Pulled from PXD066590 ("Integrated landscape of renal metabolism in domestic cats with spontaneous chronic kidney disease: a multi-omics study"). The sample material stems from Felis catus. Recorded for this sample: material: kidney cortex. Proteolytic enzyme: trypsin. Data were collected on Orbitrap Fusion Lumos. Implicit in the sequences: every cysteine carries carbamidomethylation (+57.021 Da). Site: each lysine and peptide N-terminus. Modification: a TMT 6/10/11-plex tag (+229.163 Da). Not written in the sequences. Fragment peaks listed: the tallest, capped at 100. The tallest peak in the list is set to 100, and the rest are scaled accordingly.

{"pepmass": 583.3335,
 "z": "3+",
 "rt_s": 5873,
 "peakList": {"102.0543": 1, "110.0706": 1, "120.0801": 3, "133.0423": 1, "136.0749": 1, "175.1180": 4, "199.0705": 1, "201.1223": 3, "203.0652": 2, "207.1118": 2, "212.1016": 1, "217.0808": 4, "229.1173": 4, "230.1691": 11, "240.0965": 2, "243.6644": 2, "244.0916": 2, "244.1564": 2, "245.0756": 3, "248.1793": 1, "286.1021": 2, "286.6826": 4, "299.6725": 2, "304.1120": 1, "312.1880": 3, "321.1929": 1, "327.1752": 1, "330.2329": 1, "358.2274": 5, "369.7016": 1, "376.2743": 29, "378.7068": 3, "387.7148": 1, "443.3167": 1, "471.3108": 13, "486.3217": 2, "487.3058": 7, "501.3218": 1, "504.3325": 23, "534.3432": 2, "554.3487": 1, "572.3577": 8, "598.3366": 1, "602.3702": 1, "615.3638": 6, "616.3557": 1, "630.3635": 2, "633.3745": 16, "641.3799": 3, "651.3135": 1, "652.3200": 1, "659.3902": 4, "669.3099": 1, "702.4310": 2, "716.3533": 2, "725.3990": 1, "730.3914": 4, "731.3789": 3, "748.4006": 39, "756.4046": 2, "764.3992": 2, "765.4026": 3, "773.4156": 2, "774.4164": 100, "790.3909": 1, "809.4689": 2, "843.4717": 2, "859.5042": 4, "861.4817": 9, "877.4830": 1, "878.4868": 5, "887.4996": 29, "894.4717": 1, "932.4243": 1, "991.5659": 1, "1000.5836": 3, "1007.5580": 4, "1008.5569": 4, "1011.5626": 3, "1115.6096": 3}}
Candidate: GALTSDIIDEQK
Reliability: confident, 99%
Alternative assignments: none found
Mods: only the fixed ones; Calculated monoisotopic mass: 1746.9769 Da; Share of listed intensity explained: 80%; Bonds covered: 10 of 11; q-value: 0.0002; Source protein: N-ribosyldihydronicotinamide:quinone dehydrogenase 2 (NQO2, A0ABI7XUE5); Location: 131-142; Protein's organism: Felis catus; Precursor neutral mass: 1746.979 Da; Order taken from the database: G1-A2
Peak identities:
102.0543: imm E
201.1223: int. DI-CO
203.0652: int. SD
217.0808: int. DE-CO
229.1173: int. DI
230.1691: intact tag
244.1564: y2-NH3^2
245.0756: int. DE
286.1021: int. TSD-H2O
304.1120: int. TSD
330.2329: a2
358.2274: b2
376.2743: y1
443.3167: a3
471.3108: b3
486.3217: y2-H2O
487.3058: y2-NH3
504.3325: y2
554.3487: b4-H2O
572.3577: b4
615.3638: y3-H2O
633.3745: y3
641.3799: b5-H2O
659.3902: b5
730.3914: y4-H2O
731.3789: y4-NH3
748.4006: y4
756.4046: b6-H2O
774.4164: b6
843.4717: y5-H2O
859.5042: a7
861.4817: y5
887.4996: b7
1000.5836: b8
1115.6096: b9